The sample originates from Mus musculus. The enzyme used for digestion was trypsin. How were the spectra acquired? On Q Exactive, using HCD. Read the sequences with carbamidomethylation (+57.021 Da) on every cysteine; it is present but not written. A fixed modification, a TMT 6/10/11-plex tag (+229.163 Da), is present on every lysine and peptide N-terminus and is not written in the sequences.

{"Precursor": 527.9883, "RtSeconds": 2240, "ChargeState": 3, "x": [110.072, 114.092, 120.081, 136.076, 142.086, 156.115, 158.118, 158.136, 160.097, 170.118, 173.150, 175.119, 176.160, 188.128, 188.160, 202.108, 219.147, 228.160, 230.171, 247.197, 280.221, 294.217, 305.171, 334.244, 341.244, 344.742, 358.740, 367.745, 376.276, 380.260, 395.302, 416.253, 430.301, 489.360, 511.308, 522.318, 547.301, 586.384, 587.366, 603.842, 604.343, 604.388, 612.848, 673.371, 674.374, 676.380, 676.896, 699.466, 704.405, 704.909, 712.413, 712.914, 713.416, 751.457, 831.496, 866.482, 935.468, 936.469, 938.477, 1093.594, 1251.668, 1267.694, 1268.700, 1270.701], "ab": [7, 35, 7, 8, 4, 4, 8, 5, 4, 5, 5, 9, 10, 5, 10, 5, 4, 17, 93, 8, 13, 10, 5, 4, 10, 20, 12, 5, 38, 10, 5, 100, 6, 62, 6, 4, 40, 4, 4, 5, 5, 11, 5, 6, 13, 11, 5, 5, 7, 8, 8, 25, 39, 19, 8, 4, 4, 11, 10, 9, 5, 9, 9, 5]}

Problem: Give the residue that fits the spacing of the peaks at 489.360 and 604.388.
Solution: The spacing of 115.028 matches aspartate (D), whose residue mass is 115.027.

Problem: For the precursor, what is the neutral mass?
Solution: Neutral mass = 3 × (m/z − 1.00728) = 1580.943 Da.

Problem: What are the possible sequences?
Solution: KEDFDLK
ID confidence: 0.99

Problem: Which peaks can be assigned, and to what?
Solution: 120.08 -> immonium F; 230.17 -> tag ion; 294.22 -> b1++; 358.74 -> b2++; 376.28 -> y1; 416.25 -> b3++; 489.36 -> y2; 547.30 -> b5++; 587.37 -> y3-NH3; 603.84 -> b6++; 604.34 -> b6++ isotope; 604.39 -> y3; 751.46 -> y4; 831.50 -> b3; 866.48 -> y5; 1093.59 -> b5

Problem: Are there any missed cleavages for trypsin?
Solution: Missed cleavages: 1; C-terminal to K1.

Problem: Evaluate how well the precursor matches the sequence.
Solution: Using the theoretical m/z of 527.9867, one obtains an error of +3.0 ppm.

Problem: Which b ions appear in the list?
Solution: b1, b2, b3, b5 and b6.